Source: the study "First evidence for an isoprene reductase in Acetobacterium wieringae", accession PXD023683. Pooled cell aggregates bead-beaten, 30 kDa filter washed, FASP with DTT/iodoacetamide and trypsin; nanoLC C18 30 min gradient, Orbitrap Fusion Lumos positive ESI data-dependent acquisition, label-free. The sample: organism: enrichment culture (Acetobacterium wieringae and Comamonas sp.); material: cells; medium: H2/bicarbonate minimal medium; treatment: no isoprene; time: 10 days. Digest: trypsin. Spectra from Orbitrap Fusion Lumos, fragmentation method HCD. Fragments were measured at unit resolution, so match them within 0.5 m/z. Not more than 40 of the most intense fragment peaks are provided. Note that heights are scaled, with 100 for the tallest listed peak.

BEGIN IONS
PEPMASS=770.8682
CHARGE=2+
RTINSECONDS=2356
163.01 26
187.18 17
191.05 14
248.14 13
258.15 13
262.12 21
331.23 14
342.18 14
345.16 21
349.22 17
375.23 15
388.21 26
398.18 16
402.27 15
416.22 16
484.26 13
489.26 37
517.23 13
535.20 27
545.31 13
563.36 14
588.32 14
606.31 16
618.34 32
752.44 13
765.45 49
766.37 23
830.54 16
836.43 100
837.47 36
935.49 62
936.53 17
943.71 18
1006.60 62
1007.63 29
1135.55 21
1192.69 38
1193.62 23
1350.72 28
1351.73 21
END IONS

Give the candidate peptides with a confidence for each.
[Carbamyl]-FGTGEAVAFENIDK (confidence 85%)

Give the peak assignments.
163.01 is a1; 191.05 is b1; 248.14 is b2; 262.12 is y2; 331.23 is b3-18; 349.22 is b3; 375.23 is y3; 388.21 is b4-18; 489.26 is y4; 517.23 is b5-18; 535.20 is b5; 588.32 is b6-18; 606.31 is b6; 618.34 is y5; 765.45 is y6; 766.37 is y6 M+1; 836.43 is y7; 837.47 is y7 M+1; 935.49 is y8; 936.53 is y8 M+1; 1006.60 is y9; 1007.63 is y9 M+1; 1135.55 is y10; 1192.69 is y11; 1193.62 is y11 M+1; 1350.72 is y13; 1351.73 is y13 M+1

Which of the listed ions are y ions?
y2, y3, y4, y5, y6, y7, y8, y9, y10, y11 and y13.